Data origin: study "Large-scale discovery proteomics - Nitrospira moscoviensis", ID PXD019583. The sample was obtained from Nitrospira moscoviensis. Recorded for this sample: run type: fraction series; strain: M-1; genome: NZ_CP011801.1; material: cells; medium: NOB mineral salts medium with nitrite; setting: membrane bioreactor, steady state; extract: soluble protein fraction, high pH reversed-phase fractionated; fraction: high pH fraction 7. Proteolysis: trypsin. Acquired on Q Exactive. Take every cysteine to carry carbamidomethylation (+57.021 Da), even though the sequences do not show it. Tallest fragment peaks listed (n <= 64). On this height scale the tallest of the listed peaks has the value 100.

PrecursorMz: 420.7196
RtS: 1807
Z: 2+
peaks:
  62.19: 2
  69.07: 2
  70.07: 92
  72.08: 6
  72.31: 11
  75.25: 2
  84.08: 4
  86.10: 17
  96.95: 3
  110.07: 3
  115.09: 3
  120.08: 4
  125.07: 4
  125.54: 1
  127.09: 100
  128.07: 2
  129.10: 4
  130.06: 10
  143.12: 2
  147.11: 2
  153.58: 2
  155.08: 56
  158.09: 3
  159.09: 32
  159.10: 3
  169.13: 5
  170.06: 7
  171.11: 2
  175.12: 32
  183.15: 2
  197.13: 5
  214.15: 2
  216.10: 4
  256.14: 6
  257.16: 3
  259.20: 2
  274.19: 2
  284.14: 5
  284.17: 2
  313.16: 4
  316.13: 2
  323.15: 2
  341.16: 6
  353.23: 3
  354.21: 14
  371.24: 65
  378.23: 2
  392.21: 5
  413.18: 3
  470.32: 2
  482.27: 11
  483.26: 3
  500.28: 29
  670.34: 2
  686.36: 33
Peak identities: y1 +R 175.12, y2 +V 274.19, y3 +P 371.24, y4 +E 500.28, y5 +W 686.36, y6++ +P 392.21, b2 +GP 155.08, b3 +W 341.16, y1-NH3 158.09, y2-NH3 257.16, y3-H2O 353.23, y3-NH3 354.21, y4-H2O 482.27, b3-H2O 323.15, a2 127.09, a3 313.16, PV-CO internal 169.13, PV internal 197.13, PW-CO internal 256.14, PW internal 284.14, WE internal 316.13, PWE internal 413.18, Imm-P 70.07, Imm-V 72.08, Imm-W 159.09
Call: GPWEPVR
Confidence: 0.99
PTMs: none
Molecular formula: C39H57N11O10
Intensity explained: 83%
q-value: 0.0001